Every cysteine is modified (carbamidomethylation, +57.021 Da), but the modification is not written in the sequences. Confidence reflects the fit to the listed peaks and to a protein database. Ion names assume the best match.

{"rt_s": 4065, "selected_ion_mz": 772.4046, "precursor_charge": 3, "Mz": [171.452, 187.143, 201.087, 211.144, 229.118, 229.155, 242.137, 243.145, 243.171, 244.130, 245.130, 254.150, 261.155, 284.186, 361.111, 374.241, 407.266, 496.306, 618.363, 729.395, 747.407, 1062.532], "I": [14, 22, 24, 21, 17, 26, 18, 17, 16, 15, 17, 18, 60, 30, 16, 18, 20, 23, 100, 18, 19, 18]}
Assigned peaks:
201.087	b2
211.144	int. PL
229.118	int. VE
243.145	y2-H2O
244.130	y2-NH3
245.130	int. PF
261.155	y2
374.241	y3
618.363	y5
729.395	y6-H2O
747.407	y6
Top hit: EAVEPLITLATDDTVEPFLNK [0.90]
Modified residues: none
Calculated mass: 2314.1944 Da
Error: -1.1 ppm
Bonds covered: 5 of 20
Protein match: PBS lyase HEAT-like repeat protein (MXAN_1397, Q1DCG9)
Position in protein: 158-178
Taxon: Myxococcus xanthus
Measured neutral mass: 2314.192 Da
Stretches of unproven order: E1-A2, V3-V15, P17-F18, N20-K21

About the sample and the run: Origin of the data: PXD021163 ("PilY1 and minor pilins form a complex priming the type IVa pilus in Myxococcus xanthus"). Organism(s): Myxococcus xanthus DK 1622. Sample conditions: strain: DK1622 derivative. The proteins were cleaved with trypsin. Spectra were acquired on Q Exactive.